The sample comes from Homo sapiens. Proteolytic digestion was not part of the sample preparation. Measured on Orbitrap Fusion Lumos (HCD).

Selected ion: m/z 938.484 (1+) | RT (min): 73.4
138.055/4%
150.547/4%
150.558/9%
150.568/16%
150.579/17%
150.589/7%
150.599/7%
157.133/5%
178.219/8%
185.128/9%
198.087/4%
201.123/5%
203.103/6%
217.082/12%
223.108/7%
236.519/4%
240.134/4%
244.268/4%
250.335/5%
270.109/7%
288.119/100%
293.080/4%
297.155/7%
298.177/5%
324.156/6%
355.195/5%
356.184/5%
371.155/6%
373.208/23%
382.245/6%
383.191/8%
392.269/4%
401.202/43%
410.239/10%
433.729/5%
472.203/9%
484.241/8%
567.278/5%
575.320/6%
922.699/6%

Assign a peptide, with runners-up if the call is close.
SEALITTGF, probability 0.99

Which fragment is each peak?
157.13 is internal AL-CO | 185.13 is internal AL | 203.10 is internal TT | 217.08 is b2+ | 223.11 is y2+ | 288.12 is b3+ | 324.16 is y3+ | 373.21 is a4+ | 383.19 is b4-H2O+ | 401.20 is b4+